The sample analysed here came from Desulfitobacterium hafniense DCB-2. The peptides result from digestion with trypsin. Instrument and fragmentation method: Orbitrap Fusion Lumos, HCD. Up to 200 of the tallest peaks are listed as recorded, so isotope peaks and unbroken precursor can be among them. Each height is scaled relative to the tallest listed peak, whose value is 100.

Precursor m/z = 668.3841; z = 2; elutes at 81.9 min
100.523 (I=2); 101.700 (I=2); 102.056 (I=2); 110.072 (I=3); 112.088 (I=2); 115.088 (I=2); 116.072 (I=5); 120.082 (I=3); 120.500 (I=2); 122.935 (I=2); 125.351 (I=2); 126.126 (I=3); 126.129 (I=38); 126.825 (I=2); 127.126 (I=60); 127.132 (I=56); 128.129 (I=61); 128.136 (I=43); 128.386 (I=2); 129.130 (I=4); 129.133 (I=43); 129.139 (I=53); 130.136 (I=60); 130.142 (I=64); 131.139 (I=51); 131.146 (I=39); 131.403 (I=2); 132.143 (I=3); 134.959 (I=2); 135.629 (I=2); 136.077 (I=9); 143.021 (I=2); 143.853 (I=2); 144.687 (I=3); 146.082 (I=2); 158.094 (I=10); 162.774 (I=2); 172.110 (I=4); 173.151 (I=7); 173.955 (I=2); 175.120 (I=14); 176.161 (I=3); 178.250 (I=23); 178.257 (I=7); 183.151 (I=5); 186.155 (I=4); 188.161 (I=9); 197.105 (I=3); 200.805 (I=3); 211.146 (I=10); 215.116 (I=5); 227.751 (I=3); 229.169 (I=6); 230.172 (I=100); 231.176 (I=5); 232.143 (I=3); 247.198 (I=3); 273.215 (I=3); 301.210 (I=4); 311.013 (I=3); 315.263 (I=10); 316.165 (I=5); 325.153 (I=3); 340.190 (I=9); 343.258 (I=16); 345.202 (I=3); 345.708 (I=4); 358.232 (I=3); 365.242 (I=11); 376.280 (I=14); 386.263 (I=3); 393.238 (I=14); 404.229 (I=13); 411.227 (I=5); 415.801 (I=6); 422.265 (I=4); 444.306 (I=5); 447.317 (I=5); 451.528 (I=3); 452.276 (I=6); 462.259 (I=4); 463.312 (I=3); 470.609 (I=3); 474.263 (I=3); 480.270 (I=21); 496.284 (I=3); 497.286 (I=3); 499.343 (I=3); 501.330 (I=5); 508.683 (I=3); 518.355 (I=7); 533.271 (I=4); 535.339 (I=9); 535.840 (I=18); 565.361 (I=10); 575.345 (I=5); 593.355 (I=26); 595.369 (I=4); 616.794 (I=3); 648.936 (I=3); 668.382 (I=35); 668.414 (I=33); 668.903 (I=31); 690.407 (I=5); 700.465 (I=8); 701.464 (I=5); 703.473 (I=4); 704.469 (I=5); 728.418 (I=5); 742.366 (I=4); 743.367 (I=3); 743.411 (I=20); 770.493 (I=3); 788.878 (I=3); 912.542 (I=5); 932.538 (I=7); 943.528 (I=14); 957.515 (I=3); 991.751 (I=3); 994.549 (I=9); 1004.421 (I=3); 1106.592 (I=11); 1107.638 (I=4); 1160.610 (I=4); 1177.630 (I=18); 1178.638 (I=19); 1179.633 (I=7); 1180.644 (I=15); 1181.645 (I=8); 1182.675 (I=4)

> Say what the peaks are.
175.120 (y1) | 232.143 (y2) | 404.229 (y4) | 533.271 (y5) | 743.411 (y7) | 943.528 (y9) | 393.238 (b1) | 480.270 (b2) | 593.355 (b3) | 690.407 (b4) | 932.538 (b6) | 158.094 (y1-NH3) | 215.116 (y2-NH3) | 316.165 (y3-NH3) | 462.259 (b2-H2O) | 575.345 (b3-H2O) | 365.242 (a1) | 452.276 (a2) | 565.361 (a3) | 668.382 (precursor++) | 340.190 (internal PLE) | 411.227 (internal PLEA) | 102.056 (Imm-E) | 112.088 (Imm-R-NH3) | 136.077 (Imm-Y) | 230.172 (whole tag) | 126.126 (reporter ion) | 126.129 (reporter ion) | 127.126 (reporter ion) | 127.132 (reporter ion) | 128.129 (reporter ion) | 128.136 (reporter ion) | 129.130 (reporter ion) | 129.133 (reporter ion) | 129.139 (reporter ion) | 130.136 (reporter ion) | 130.142 (reporter ion) | 131.139 (reporter ion) | 131.146 (reporter ion) | 132.143 (reporter ion iso1) | 231.176 (whole tag iso1)

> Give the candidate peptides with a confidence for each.
(+229.16)-YSIPLEATGR
Confidence in the match: 99%

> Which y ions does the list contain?
y1, y2, y4, y5, y7 and y9.

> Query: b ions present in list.
b1, b2, b3, b4 and b6.

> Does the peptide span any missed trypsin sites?
Missed sites: 0.